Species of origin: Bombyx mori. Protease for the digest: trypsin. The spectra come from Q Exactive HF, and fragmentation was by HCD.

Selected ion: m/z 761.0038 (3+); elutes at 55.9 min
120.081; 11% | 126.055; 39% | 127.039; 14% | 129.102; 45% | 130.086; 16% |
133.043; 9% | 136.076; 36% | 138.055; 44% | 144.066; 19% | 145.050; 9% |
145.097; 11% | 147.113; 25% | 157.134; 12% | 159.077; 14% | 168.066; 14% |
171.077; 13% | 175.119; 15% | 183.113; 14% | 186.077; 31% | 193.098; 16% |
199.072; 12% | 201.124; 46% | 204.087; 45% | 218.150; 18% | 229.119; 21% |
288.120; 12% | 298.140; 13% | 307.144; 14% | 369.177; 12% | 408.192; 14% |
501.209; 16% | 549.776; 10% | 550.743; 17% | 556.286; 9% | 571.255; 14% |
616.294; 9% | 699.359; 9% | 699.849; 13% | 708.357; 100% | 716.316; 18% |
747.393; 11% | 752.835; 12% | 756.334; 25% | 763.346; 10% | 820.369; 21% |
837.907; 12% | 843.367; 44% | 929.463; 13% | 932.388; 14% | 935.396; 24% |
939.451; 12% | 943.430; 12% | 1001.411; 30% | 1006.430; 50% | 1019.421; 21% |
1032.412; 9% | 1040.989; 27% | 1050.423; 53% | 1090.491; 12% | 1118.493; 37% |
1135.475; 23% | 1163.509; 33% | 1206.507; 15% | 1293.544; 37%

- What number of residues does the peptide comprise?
  Residue count: 21.

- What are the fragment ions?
  147.11 [y1 +K], 218.15 [y2 +A], 763.35 [y7], 820.37 [y8 +G], 935.40 [y9 +D], 1050.42 [y10 +D], 1163.51 [y11 +I], 556.29 [b5], 716.32 [b6 +C[Carbamidomethyl]], 932.39 [b8 +SE], 1019.42 [b9 +S], 1118.49 [b10 +V], 616.29 [b11++ +I], 129.10 [y1-H2O], 130.09 [y1-NH3], 201.12 [y2-NH3], 1001.41 [b9-H2O], 501.21 [b9-H2O++], 550.74 [b10-H2O++], 1090.49 [a10], 288.12 [int. GTE], 133.04 [imm. C(cam)]

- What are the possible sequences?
  #1 RAEQAC[Carbamidomethyl]SESVIDDGGTEEEAK | 99%

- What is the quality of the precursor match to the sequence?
  The deviation from the calculated m/z of 761.0010 is +3.7 ppm.

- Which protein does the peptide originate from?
  Signal recognition particle subunit SRP72 (A0A8R2M5E1), residues 198 to 218.